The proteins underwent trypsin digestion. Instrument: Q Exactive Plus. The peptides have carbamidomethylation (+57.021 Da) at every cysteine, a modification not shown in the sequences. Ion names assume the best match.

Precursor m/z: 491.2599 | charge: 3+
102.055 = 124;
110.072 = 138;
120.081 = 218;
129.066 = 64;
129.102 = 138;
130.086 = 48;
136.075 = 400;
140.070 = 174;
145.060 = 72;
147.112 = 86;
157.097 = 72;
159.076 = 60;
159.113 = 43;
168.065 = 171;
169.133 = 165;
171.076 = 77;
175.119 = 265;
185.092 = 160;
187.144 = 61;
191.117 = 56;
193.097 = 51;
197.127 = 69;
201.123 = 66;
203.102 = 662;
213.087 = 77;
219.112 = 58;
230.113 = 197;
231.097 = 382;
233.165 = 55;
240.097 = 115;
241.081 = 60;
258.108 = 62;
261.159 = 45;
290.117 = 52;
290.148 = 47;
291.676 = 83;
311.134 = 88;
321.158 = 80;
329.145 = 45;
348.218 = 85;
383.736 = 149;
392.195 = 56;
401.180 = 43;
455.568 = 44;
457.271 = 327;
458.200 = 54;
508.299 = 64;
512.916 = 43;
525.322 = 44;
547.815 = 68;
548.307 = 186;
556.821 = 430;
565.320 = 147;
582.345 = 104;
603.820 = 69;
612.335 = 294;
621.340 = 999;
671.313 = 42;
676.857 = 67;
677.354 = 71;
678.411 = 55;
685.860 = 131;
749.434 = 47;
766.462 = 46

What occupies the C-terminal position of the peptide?
Arginine, i.e. R.

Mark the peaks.
175.119 y1+
525.322 y4+
582.345 y5+
291.676 y5++
348.218 y6++
766.462 y7+
383.736 y7++
457.271 y8++
556.821 y10++
621.340 y11++
685.860 y12++
231.097 b2+
508.299 y4-NH3+
565.320 y5-NH3+
749.434 y7-NH3+
548.307 y10-NH3++
612.335 y11-H2O++
676.857 y12-H2O++
213.087 b2-H2O+
203.102 a2+
191.117 internal-AF-CO
219.112 internal-AF
230.113 internal-EQ-CO
240.097 internal-EQ-H2O
258.108 internal-EQ
290.148 internal-AFA
311.134 internal-EQA-H2O
329.145 internal-EQA
102.055 immonium E
120.081 immonium F
677.354 y12-H2O++ isotope

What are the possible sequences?
* TEEQAFALGPPRR (confidence 99%)

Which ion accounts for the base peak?
The m/z 621.340 peak is y11++, meaning the last 11 residues (EQAFALGPPRR), charge 2+.

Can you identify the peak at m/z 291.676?
m/z 291.676 is assigned as y5++, that is, the last 5 residues (GPPRR), charge 2+.